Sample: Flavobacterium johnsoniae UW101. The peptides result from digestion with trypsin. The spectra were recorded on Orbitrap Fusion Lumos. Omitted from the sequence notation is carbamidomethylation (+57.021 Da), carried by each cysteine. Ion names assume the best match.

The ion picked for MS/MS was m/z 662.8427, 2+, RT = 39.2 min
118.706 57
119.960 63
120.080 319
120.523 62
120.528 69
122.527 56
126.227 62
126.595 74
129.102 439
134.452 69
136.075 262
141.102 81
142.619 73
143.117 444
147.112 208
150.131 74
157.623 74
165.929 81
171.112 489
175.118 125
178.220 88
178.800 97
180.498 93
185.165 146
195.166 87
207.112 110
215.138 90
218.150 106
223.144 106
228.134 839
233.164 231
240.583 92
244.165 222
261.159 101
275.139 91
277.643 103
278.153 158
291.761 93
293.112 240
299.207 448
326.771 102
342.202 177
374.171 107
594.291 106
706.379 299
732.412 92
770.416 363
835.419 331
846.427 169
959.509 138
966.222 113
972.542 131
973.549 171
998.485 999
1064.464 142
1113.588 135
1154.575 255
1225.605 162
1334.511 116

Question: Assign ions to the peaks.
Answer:
129.102,y1-H2O+
136.075,imm. Y
143.117,a2+
147.112,y1+
171.112,b2+
228.134,b3+
278.153,y2+
293.112,internal YE
706.379,y6+
835.419,y7+
998.485,y8+
1154.575,y10+
1225.605,y11+

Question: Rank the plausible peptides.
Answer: {"VAGVYEIDTVMK": "99%"}

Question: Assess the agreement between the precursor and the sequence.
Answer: Compared with the calculated m/z (662.8445), the error amounts to -2.7 ppm.

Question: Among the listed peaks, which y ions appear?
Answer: y1, y2, y6, y7, y8, y10 and y11.

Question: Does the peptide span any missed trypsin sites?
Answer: No site was missed.